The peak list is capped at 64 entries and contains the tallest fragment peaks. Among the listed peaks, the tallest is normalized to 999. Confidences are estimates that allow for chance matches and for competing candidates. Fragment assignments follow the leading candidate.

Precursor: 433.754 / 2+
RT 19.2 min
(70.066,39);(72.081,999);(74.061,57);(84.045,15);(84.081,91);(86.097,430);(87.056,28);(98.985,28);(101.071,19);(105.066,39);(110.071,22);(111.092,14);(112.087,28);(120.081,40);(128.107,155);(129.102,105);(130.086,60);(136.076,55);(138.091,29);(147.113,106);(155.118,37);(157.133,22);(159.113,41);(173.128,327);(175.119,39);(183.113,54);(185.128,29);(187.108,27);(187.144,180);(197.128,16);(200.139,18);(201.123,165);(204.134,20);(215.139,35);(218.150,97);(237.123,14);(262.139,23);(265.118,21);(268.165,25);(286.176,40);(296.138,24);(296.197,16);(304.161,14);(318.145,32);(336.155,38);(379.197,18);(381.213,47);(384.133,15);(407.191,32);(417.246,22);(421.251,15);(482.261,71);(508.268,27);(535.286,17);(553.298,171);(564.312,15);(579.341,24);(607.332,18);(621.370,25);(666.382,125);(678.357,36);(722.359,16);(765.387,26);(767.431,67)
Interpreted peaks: 147.113 -> y1; 218.150 -> y2; 381.213 -> y3; 482.261 -> y4; 553.298 -> y5; 666.382 -> y6; 767.431 -> y7; 201.123 -> b2; 129.102 -> y1-H2O; 130.086 -> y1-NH3; 200.139 -> y2-H2O; 535.286 -> y5-H2O; 183.113 -> b2-H2O; 296.197 -> b3-H2O; 173.128 -> a2; 157.133 -> internal IA-CO; 185.128 -> internal IA; 187.144 -> internal TI-CO; 197.128 -> internal TI-H2O; 215.139 -> internal TI; 237.123 -> internal TY-CO; 265.118 -> internal TY; 268.165 -> internal TIA-H2O; 286.176 -> internal TIA; 318.145 -> internal ATY-H2O; 336.155 -> internal ATY; 407.191 -> internal ATYA; 72.081 -> immonium V; 74.061 -> immonium T; 84.081 -> immonium K-NH3; 86.097 -> immonium L/I; 136.076 -> immonium Y
Peptide: VTIATYAK (almost certain)
Mods: none
Monoisotopic mass: 865.4909 Da
Bonds covered: 7 of 7
Protein: Putative competence-damage inducible protein (cinA, A3DEA5)
Protein's organism: Acetivibrio thermocellus
Precursor neutral mass: 865.493 Da
Residues whose order the peaks leave open: none
Looks chimeric with: VSNFIER [z=2] - 175.119 -> y1; 187.108 -> b2; 304.161 -> y2; 417.246 -> y3; 564.312 -> y4; 678.357 -> y5; 765.387 -> y6

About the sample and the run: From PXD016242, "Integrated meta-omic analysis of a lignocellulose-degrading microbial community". Sample details: organism: SEM1b microbial consortium (Ruminiclostridium thermocellum, Coprothermobacter proteolyticus, Methanothermobacter thermautotrophicus and others); material: cells from culture; medium: spruce cellulose medium; time: 23 h. The proteins were cleaved with trypsin. For these measurements the instrument was Q Exactive and fragmentation was done by HCD.